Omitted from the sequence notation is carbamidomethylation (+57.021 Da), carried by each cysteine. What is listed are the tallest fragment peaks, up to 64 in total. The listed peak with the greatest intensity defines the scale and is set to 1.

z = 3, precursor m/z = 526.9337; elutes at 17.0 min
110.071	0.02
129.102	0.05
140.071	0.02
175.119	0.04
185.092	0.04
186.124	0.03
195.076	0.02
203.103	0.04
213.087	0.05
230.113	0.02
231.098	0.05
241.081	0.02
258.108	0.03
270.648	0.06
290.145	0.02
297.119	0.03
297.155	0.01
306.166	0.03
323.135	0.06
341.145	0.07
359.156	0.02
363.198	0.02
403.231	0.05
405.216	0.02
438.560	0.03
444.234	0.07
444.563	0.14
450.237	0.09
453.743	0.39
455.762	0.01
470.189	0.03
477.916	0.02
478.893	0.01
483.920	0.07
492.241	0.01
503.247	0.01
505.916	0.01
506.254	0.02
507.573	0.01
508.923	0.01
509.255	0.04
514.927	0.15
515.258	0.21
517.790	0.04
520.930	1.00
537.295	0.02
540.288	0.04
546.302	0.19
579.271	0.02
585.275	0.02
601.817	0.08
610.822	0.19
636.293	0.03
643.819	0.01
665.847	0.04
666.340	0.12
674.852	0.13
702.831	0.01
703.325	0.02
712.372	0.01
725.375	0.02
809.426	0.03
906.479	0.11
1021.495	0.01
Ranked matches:
1) ETQEGKPPTAHLDR (prob. 99%)
Elemental formula: C66H107N21O24 | Precursor error: -0.3 ppm | Cleavages seen: 13 of 13 | Observed mass: 1577.779 Da | Residues the ladder does not order: none
Annotated peaks:
110.07 → Imm-H
175.12 → y1
186.12 → int. GK
203.10 → a2
213.09 → b2-H2O
230.11 → int. TQ
231.10 → b2
258.11 → int. QE
270.65 → y4++
290.15 → y2
306.17 → y5++
341.15 → b3-H2O
359.16 → b3
403.23 → y3
405.22 → y7++
450.24 → y12+++
453.74 → y8++
470.19 → b4-H2O
483.92 → y13+++
517.79 → y9++
520.93 → prec-H2O+++
537.30 → y10-H2O++
540.29 → y4
546.30 → y10++
601.82 → y11-H2O++
610.82 → y11++
665.85 → y12-H2O++
666.34 → y12-NH3++
674.85 → y12++
712.37 → y6
725.38 → y13++
809.43 → y7
906.48 → y8
1021.50 → b10-H2O

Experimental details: Recorded for this sample: run type: standard. Method used for fragmentation: HCD. No biological sample was used; the peptides were synthesised.